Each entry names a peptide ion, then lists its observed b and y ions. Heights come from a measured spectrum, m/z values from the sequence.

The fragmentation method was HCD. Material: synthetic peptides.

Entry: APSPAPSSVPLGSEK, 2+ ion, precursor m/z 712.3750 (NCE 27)
147.113;15 <y1>
169.097;53 <b2>
256.129;59 <b3>
353.182;24 <b4>
424.219;43 <b5>
500.769;83 <y10^2>
536.288;8 <y11^2>
584.814;88 <y12^2>
628.330;45 <y13^2>
630.346;53 <y6>
676.856;39 <y14^2>
695.336;12 <b8>
794.404;13 <b9>
816.446;10 <y8>
903.478;9 <y9>
1000.531;100 <y10>
1071.568;9 <y11>
1168.621;35 <y12>
1255.653;28 <y13>

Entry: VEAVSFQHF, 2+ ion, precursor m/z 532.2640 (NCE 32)
166.086;42 <y1>
229.118;100 <b2>
300.155;30 <b3>
303.145;99 <y2>
431.204;8 <y3>

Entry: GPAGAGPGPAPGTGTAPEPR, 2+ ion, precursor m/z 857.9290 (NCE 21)
155.081;3 <b2>
226.119;3 <b3>
272.172;53 <y2>
283.140;4 <b4>
354.177;26 <b5>
411.199;49 <b6>
498.267;29 <y4>
508.251;4 <b7>
565.273;19 <b8>
569.304;9 <y5>
652.833;73 <y14^2>
681.344;100 <y15^2>
716.863;15 <y16^2>
727.373;6 <y7>
733.363;54 <b10>
745.373;42 <y17^2>
780.892;12 <y18^2>
828.421;3 <y8>
829.418;4 <y19^2>
885.442;2 <y9>
887.437;2 <b12>
982.495;66 <y10>
988.485;5 <b13>
1053.532;2 <y11>
1146.554;5 <b15>
1150.585;22 <y12>
1207.607;7 <y13>
1217.591;11 <b16>
1304.659;37 <y14>
1361.681;19 <y15>
1432.718;2 <y16>
1443.686;25 <b18>

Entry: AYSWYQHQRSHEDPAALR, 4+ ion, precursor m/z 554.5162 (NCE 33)
175.119;24 <y1>
235.108;18 <b2>
264.169;10 <y5^2>
288.203;3 <y2>
322.140;6 <b3>
359.240;7 <y3>
430.277;8 <y4>
454.733;3 <y8^2>
472.908;7 <y12^3>
498.249;2 <y9^2>
515.594;2 <y13^3>
525.236;2 <b12^3>
527.330;100 <y5>
569.948;19 <y14^3>
576.299;8 <y10^2>
631.975;19 <y15^3>
640.329;17 <y11^2>
642.357;10 <y6>
660.986;77 <y16^3>
708.858;31 <y12^2>
715.340;10 <y17^3>
771.400;6 <y7>
772.887;20 <y13^2>
844.864;3 <b13^2>
854.419;27 <y14^2>
908.458;3 <y8>
947.459;3 <y15^2>
990.975;2 <y16^2>
995.490;3 <y9>

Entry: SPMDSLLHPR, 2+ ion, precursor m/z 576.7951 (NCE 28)
175.119;16 <y1>
185.092;30 <b2>
272.172;78 <y2>
316.133;4 <b3>
361.719;3 <y6^2>
409.231;56 <y3>
419.233;4 <y7^2>
431.159;28 <b4>
441.213;1 <b8^2>
484.753;27 <y8^2>
518.192;7 <b5>
522.315;40 <y4>
533.279;100 <y9^2>
631.276;14 <b6>
635.399;21 <y5>
722.431;48 <y6>
744.360;13 <b7>
837.458;74 <y7>
881.419;34 <b8>
968.498;57 <y8>
978.471;3 <b9>
1065.551;2 <y9>

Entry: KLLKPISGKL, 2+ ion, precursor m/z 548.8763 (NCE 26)
132.102;7 <y1>
242.186;21 <b2>
355.270;27 <b3>
404.250;12 <y4>
483.329;100 <b9^2>
484.829;32 <y9^2>
614.387;55 <y6>
742.482;26 <y7>
780.534;13 <b7>
837.556;25 <b8>
855.566;64 <y8>
968.650;46 <y9>

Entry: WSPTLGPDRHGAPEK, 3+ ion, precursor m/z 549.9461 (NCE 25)
147.113;4 <y1>
187.108;1 <y3^2>
274.119;18 <b2>
276.155;1 <y2>
373.208;4 <y3>
397.717;1 <y7^2>
503.757;3 <y9^2>
532.268;13 <y10^2>
585.303;1 <b5>
588.810;7 <y11^2>
639.333;8 <y12^2>
687.860;100 <y13^2>
731.376;23 <y14^2>
751.363;3 <b14^2>
794.427;1 <y7>
1063.528;1 <y10>

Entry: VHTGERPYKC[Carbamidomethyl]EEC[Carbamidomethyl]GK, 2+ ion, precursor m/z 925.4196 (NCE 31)
237.135;87 <b2>
338.182;45 <b3>
364.165;100 <y3>
743.841;63 <b12^2>
807.356;98 <y13^2>
823.856;78 <b13^2>
875.885;90 <y14^2>
1068.558;71 <b9>
1170.492;53 <y9>
1326.593;47 <y10>
1357.632;84 <b11>
1486.674;96 <b12>

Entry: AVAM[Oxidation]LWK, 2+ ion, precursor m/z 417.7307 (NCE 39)
147.113;40 <y1>
171.113;44 <b2>
242.150;9 <b3>
333.192;100 <y2>
389.185;2 <b4>
446.276;31 <y3>
593.312;8 <y4>
664.349;29 <y5>
763.417;2 <y6>

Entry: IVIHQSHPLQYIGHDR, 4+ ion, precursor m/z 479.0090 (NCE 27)
175.119;11 <y1>
213.160;30 <b2>
214.106;5 <y3^2>
242.617;7 <y4^2>
290.146;4 <y2>
299.159;1 <y5^2>
366.861;21 <y9^3>
380.690;2 <y6^2>
385.221;3 <b10^3>
408.230;5 <b7^2>
427.205;7 <y3>
441.558;2 <y11^3>
444.720;7 <y7^2>
456.756;2 <b8^2>
463.303;1 <b4>
484.226;65 <y4>
501.262;5 <y8^2>
513.298;5 <b9^2>
529.931;73 <y13^3>
549.788;37 <y9^2>
567.625;100 <y14^3>
577.327;32 <b10^2>
597.310;16 <y5>
600.648;39 <y15^3>
618.318;4 <y10^2>
658.859;20 <b11^2>
661.834;9 <y11^2>
678.393;2 <b6>
715.401;3 <b12^2>
725.863;19 <y12^2>
760.374;15 <y6>
794.392;11 <y13^2>
815.452;5 <b7>
888.432;13 <y7>
1001.516;2 <y8>
1098.569;3 <y9>

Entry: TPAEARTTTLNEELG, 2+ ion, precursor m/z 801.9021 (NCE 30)
189.123;37 <y2>
199.108;19 <b2>
270.145;14 <b3>
318.166;6 <y3>
399.187;13 <b4>
414.714;2 <b8^2>
447.209;2 <y4>
465.238;7 <b9^2>
470.225;4 <b5>
521.780;13 <b10^2>
578.801;41 <b11^2>
626.326;11 <b6>
643.323;100 <b12^2>
707.844;74 <b13^2>
727.373;13 <b7>
751.378;3 <y14^2>
764.386;6 <b14^2>
828.421;16 <b8>
929.469;20 <b9>
1042.553;39 <b10>
1133.580;4 <y10>
1156.596;24 <b11>
1204.617;6 <y11>
1285.638;22 <b12>
1333.659;3 <y12>
1404.697;4 <y13>
1414.681;27 <b13>

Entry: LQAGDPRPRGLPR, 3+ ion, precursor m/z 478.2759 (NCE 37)
175.119;14 <y1>
242.150;12 <b2>
272.172;11 <y2>
313.187;3 <b3>
348.219;7 <y6^2>
370.208;3 <b4>
426.270;1 <y7^2>
442.277;5 <y4>
474.796;100 <y8^2>
485.235;1 <b5>
596.339;7 <y11^2>
695.431;4 <y6>